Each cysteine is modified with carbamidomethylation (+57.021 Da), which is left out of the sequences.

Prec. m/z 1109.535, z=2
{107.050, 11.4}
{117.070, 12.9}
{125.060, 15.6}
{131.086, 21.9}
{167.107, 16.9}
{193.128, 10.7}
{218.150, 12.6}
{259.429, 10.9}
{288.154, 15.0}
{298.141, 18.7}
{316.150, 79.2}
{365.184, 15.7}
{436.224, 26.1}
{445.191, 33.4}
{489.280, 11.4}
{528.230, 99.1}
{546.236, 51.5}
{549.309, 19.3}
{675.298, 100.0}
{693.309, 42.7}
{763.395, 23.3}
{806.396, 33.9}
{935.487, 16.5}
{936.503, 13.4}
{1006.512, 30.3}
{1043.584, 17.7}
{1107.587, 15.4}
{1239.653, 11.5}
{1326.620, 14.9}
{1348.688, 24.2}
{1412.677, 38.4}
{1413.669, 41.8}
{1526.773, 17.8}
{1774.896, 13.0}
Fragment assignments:
218.150	y2
288.154	a3
298.141	b3-H2O
316.150	b3
365.184	y3
436.224	y4
445.191	b4
528.230	b5-H2O
546.236	b5
549.309	y5
675.298	b6-H2O
693.309	b6
763.395	y7
806.396	b7
935.487	y9
1006.512	y10
1107.587	y11
1412.677	y14
1413.669	y14 M+1
Interpretation: [Formyl]-STVETFISSMTATADVLAM[Oxidation]AK
ID confidence: fairly confident, 90%
Modified residues: formylation on the N-terminus and oxidation on M19
Formula: C94H156N22O35S2
Monoisotopic mass: 2217.0545 Da
Share of listed intensity explained: 76%
Bonds covered: 13 of 20
Neutral mass: 2217.055 Da

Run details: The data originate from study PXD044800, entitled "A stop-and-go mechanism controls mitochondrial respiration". Species: Saccharomyces cerevisiae. Conditions of this sample: material: mitochondria. enzyme=trypsin. The mass spectrometer used for acquisition was Orbitrap Exploris 480.